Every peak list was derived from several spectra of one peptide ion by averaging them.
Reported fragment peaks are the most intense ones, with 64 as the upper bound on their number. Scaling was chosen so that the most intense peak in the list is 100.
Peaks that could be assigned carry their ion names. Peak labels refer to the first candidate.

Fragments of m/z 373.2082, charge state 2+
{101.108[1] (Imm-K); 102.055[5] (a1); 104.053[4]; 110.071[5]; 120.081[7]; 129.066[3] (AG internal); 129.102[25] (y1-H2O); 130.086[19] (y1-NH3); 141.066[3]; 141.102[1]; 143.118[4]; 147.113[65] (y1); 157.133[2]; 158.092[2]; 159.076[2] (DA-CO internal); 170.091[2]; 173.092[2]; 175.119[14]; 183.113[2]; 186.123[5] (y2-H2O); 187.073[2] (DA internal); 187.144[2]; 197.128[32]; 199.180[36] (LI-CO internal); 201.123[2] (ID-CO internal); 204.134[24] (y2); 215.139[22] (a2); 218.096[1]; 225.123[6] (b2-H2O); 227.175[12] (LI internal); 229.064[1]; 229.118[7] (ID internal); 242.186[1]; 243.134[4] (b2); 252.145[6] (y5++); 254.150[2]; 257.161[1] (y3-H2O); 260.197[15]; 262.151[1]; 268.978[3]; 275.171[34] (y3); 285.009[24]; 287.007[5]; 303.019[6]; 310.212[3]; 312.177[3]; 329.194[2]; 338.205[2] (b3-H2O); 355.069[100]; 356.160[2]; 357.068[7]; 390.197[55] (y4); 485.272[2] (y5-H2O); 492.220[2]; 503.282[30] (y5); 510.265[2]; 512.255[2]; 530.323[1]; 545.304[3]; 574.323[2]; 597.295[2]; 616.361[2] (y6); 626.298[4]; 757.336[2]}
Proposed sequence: ELIDAGK
Probability correct: 0.99
PTMs: none
Monoisotopic mass: 744.4018 Da
Share of listed intensity explained: 57%
From protein: Fumarate hydratase class I, anaerobic (fumB, P14407)
Position in protein: 402-408
Taxon: Escherichia coli
Order not shown by the fragments: none

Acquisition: The origin of the sample is Escherichia coli. How were the ions fragmented? By HCD.